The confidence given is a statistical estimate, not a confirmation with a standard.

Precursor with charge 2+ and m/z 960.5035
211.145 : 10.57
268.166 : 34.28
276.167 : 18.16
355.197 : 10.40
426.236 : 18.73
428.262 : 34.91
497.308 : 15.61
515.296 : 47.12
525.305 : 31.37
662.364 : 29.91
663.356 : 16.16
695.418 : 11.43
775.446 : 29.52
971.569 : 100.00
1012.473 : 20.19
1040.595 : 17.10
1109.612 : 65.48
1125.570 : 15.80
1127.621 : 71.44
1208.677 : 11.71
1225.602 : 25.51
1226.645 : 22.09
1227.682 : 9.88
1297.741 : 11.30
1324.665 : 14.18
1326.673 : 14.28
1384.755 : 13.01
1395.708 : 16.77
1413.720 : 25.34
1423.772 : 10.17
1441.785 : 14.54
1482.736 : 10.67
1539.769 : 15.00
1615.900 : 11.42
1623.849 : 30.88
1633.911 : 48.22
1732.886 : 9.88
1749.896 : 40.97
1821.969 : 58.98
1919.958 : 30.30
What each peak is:
428.26 y4
515.30 y5
662.36 y6
775.45 y7
971.57 y9
1225.60 y11
1324.67 y12
1395.71 y13
1482.74 y14
1539.77 y15
1749.90 y17
268.17 b3
525.31 b6
695.42 b8
1040.60 y10-H3PO4
1127.62 y11-H3PO4
1297.74 y13-H3PO4
1384.76 y14-H3PO4
1441.79 y15-H3PO4
1732.89 y17-NH3
497.31 a6
211.15 int(LP)
355.20 int(PLGS)
426.24 int(PLGSA)
663.36 y6 iso1
Likeliest peptide: GLPLGSAVSS(+79.97)PVLFSPVGR - 0.98
Calculated monoisotopic mass: 1918.9918 Da
Precursor error: +0.4 ppm
Matched intensity: 62%
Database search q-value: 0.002
Source protein: Nuclear pore complex protein Nup133 (NUP133, Q8WUM0)
Protein positions: 36-54
Species: Homo sapiens
Observed mass: 1918.992 Da
Residues whose order the peaks leave open: G1-L2, S9-S10, P11-V12, P16-R19

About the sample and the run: The sample comes from Homo sapiens. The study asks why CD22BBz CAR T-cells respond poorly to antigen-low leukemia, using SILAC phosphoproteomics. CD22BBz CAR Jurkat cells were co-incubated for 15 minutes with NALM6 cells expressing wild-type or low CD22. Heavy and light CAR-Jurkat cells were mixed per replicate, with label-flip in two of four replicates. The enzyme used for digestion was trypsin. Run on Q Exactive HF-X. Processing: isotope clusters collapsed and converted to charge 1; other peaks left as measured.